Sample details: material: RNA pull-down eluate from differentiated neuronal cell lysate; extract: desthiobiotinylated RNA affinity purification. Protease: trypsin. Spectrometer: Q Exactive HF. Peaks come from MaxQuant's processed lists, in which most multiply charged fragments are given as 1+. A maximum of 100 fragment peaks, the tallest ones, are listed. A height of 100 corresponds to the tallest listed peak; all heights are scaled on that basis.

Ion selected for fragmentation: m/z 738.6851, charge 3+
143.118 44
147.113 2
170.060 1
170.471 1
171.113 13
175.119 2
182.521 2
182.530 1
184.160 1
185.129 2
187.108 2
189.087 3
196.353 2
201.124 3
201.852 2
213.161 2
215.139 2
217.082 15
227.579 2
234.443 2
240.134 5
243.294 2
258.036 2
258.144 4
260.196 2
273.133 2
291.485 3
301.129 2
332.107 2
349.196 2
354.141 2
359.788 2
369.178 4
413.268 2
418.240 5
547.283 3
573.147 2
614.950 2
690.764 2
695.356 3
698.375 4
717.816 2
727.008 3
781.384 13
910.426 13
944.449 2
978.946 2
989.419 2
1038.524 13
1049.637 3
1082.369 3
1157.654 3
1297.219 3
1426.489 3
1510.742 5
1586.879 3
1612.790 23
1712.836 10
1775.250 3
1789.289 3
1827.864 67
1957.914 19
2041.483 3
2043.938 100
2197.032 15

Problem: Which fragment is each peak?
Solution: {"y1": 175.119, "y4": 418.240, "y5": 547.283, "y7": 781.384, "y8": 910.426, "y9": 1038.524, "y13": 1510.742, "y15": 1712.836, "y16": 1827.864, "y17++": 978.946, "y18": 2043.938, "b2": 171.113, "b3": 258.144, "b3-H2O": 240.134, "b4-H2O": 369.178, "a2": 143.118, "internal SV": 187.108, "internal SE-CO": 189.087, "internal LS": 201.124, "internal TL": 215.139, "internal SE": 217.082, "internal SED": 332.107}

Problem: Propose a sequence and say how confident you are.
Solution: {"GLSEDTTEETLKESFEGSVR": 0.99}

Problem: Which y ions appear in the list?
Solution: y1, y4, y5, y7, y8, y9, y13, y15, y16, y17 and y18.

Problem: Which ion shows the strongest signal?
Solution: You are looking at y18 at m/z 2043.938, which corresponds to the last 18 residues (SEDTTEETLKESFEGSVR), charge 1+.